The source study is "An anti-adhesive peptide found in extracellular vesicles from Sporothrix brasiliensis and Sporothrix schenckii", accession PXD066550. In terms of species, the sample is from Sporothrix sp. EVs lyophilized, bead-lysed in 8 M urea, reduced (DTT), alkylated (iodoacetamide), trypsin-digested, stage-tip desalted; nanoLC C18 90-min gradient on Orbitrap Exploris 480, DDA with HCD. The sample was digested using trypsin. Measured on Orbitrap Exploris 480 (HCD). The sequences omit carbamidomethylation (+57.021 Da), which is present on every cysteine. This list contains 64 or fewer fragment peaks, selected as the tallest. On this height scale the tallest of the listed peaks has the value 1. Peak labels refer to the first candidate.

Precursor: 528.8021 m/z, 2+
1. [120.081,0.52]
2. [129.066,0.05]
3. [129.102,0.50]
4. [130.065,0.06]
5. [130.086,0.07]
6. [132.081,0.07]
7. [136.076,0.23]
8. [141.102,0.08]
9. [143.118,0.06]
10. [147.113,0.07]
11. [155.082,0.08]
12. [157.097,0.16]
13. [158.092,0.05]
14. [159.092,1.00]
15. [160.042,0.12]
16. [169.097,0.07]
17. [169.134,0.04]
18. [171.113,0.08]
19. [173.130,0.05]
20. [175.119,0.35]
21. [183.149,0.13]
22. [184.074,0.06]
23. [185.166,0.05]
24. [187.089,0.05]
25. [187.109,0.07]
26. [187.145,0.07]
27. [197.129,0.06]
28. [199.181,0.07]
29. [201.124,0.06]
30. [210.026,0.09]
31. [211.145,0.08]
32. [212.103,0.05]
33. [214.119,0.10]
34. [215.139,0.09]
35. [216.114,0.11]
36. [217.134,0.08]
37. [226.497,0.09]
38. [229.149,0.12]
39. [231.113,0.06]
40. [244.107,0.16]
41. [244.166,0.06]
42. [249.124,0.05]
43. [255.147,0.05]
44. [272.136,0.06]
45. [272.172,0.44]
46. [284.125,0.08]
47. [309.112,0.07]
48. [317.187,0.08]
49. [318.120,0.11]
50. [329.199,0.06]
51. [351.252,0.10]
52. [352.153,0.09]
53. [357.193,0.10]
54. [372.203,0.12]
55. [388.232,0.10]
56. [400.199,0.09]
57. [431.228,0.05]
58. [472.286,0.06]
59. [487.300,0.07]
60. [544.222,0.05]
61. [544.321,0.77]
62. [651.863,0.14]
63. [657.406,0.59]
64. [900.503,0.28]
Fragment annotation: 175.12 y1 +R | 388.23 y3 +VN | 487.30 y4 +V | 544.32 y5 +G | 657.41 y6 +I | 900.50 y8 +GW | 157.10 b1 +[Carbamyl]-L | 214.12 b2 +G | 400.20 b3 +W | 158.09 y1-NH3 | 272.14 y2-NH3 | 129.10 a1 | 372.20 a3 | 143.12 int IG-CO | 171.11 int IG | 216.11 int GW-CO | 244.11 int GW | 357.19 int GWI | 159.09 imm W
Sequence: [Carbamyl]-LGWIGVVNR
Assignment confidence: 0.90
Lower-ranked matches: none in contention
Elemental formula: C48H77N15O12; Calculated mass: 1055.5876 Da; Precursor mass error: +1.9 ppm; Share of listed intensity explained: 52%; Bond coverage: 7 of 8; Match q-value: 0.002; Precursor neutral mass: 1055.590 Da; Order not shown by the fragments: V7-N8